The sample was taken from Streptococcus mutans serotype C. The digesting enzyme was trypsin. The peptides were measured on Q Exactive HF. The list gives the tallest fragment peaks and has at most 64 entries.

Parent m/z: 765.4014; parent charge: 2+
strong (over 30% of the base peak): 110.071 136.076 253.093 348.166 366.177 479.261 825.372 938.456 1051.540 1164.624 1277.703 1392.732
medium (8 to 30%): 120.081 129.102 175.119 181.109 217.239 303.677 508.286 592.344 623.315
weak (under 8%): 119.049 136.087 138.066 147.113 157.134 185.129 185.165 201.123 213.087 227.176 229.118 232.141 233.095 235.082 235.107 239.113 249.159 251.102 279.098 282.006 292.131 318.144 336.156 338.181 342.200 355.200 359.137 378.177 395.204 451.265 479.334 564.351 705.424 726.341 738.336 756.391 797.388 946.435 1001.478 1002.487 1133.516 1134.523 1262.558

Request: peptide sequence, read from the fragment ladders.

With m/z 765.4014 and charge 2+, the precursor has a neutral mass of 1528.788 Da.

Here is the y series, read from the C-terminus and starting from water plus a proton (19.018):
y1 175.119: +156.101 = R
y2 232.141: +57.022 = G
y3 395.204: +163.063 = Y
y4 508.286: +113.082 = L/I
y5 623.315: +115.029 = D
y6 738.336: +115.021 = D
y7 825.372: +87.036 = S
y8 938.456: +113.084 = L/I
y9 1051.540: +113.084 = L/I
y10 1164.624: +113.084 = L/I
y11 1277.703: +113.079 = L/I
y12 1392.732: +115.029 = D
How far from the last y ion to MH+? 137.06 = H

b ions, from the N-terminus, starting at a proton (1.007):
b2 253.093: +252.086 = maybe D + H; order not shown
b3 366.177: +113.084 = L/I
b4 479.261: +113.084 = L/I
b5 592.344: +113.083 = L/I
b6 705.424: +113.080 = L/I

The sequence assigned to this spectrum is HDILILSDDIYGR, and its computed mass is 1528.789 Da. The mass differences alone cannot distinguish L from I.

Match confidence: firm, 99%
Peak assignments:
| m/z | ion |
|---|---|
| 110.07 | imm H |
| 136.08 | imm Y |
| 175.12 | y1 |
| 201.12 | int(LS) |
| 227.18 | int(IL) |
| 229.12 | int(DI) |
| 232.14 | y2 |
| 235.08 | b2-18 |
| 253.09 | b2 |
| 338.18 | a3 |
| 342.20 | int(DIL) |
| 348.17 | b3-18 |
| 366.18 | b3 |
| 378.18 | y3-17 |
| 395.20 | y3 |
| 451.27 | a4 |
| 479.26 | b4 |
| 508.29 | y4 |
| 564.35 | a5 |
| 592.34 | b5 |
| 623.32 | y5 |
| 705.42 | b6 |
| 738.34 | y6 |
| 756.39 | parent-18(2+) |
| 825.37 | y7 |
| 938.46 | y8 |
| 1051.54 | y9 |
| 1164.62 | y10 |
| 1277.70 | y11 |
| 1392.73 | y12 |